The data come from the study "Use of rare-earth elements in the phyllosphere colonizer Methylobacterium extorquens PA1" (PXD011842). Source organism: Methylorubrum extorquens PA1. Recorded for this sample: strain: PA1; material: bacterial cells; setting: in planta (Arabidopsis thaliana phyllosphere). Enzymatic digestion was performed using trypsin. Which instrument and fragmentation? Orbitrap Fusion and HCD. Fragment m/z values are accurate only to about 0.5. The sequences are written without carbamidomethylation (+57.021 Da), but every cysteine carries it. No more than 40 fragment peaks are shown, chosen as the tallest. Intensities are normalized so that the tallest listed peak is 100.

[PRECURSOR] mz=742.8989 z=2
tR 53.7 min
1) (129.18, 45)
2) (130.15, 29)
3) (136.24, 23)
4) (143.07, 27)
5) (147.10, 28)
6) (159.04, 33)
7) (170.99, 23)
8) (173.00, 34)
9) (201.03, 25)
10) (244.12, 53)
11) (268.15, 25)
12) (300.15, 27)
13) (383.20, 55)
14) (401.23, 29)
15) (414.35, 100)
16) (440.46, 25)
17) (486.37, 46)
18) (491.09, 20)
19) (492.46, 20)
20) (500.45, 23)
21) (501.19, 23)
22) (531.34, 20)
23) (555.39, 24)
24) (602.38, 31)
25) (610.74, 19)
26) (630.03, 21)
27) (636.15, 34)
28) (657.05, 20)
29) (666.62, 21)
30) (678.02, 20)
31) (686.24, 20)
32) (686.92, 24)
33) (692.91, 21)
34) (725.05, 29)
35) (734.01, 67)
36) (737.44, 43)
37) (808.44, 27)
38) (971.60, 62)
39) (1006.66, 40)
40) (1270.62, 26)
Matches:
1) ITWLYAAHN(+0.98)PAVK, probability 0.95
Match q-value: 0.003
Observed mass: 1483.783 Da
Order not shown by the fragments: A7-N9, P10-V12
Peak annotations:
147.10 y1 +K
414.35 y4 +PAV
737.44 y7 +AHN(+0.98)
808.44 y8 +A
971.60 y9 +Y
1270.62 y11 +WL
636.15 y11++
686.24 y12++ +T
401.23 b3 +ITW
129.18 y1-H2O
300.15 y3-NH3
383.20 b3-H2O
486.37 y9++ or a4
734.01 prec-H2O++
136.24 Imm-Y
159.04 Imm-W